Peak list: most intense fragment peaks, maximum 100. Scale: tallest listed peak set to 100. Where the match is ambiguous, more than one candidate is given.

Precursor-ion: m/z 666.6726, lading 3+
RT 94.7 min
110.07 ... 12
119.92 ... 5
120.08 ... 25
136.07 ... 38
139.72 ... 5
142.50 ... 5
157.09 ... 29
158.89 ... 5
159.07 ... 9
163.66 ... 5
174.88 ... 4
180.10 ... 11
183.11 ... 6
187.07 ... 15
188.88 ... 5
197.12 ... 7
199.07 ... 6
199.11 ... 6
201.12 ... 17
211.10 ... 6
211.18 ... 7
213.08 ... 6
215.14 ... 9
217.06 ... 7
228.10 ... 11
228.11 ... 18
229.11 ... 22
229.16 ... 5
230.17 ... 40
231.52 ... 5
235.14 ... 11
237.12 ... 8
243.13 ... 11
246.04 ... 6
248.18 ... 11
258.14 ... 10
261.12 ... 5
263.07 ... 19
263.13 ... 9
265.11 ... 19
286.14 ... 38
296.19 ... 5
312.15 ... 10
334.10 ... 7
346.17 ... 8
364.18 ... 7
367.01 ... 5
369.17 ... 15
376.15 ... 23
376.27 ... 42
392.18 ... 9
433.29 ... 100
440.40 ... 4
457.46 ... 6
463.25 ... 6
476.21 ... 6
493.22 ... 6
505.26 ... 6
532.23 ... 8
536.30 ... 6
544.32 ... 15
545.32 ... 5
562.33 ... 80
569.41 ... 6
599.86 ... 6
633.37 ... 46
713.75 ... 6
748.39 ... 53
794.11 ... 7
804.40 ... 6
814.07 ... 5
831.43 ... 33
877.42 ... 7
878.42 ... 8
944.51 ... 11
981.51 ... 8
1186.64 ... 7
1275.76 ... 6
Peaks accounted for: 136.07: Y immonium, 157.09: b2, 159.07: internal GE-CO, 183.11: internal VT-H2O, 187.07: internal GE, 201.12: internal VT, 211.10: internal EV-H2O, 215.14: internal EL-CO, 229.11: internal EV, 230.17: cleaved tag, 235.14: internal YV-CO, 237.12: internal TY-CO, 243.13: internal EL, 258.14: a3, 261.12: internal LM(+15.99), 263.07: internal M(+15.99)D, 263.13: internal YV, 265.11: internal TY, 286.14: b3, 334.10: internal M(+15.99)DA, 346.17: internal VTY-H2O, 364.18: internal VTY, 376.15: internal LM(+15.99)D, 376.27: y1, 392.18: internal YVE, 433.29: y2, 463.25: internal VTYV, 493.22: internal EVTY, 505.26: internal YVEL, 544.32: y3-H2O, 562.33: y3, 633.37: y4, 831.43: y6-CH4SO, 877.42: b8, 878.42: b8 isotope, 944.51: y7-CH4SO, 1186.64: y9-CH4SO
What it could be: {"VGEVTYVELLM(+15.99)DAEGK(+229.16)": 0.99}
Modifications: oxidation on M11 and a TMT 6/10/11-plex tag on K16
Molecular formula: C85[13C]4H145N18[15N]O30S
Monoisotopic mass: 1997.0230 Da
Backbone bonds with an ion: 7 of 15
Stretches of unproven order: V1-G2, V4-E8, L9-D12

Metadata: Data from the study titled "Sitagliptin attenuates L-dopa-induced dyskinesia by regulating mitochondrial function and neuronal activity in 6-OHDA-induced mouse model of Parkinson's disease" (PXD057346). Sample species: Mus musculus. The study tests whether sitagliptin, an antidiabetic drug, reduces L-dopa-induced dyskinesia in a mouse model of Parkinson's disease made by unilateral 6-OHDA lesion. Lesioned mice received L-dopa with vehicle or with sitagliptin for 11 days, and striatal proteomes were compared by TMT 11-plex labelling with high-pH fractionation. The sample: run type: fraction series; material: striatum; mixed conditions: vehicle + L-dopa and sitagliptin + L-dopa; fraction: fraction 03. Digested with trypsin. Instrument: Orbitrap Exploris 240; fragmentation: HCD.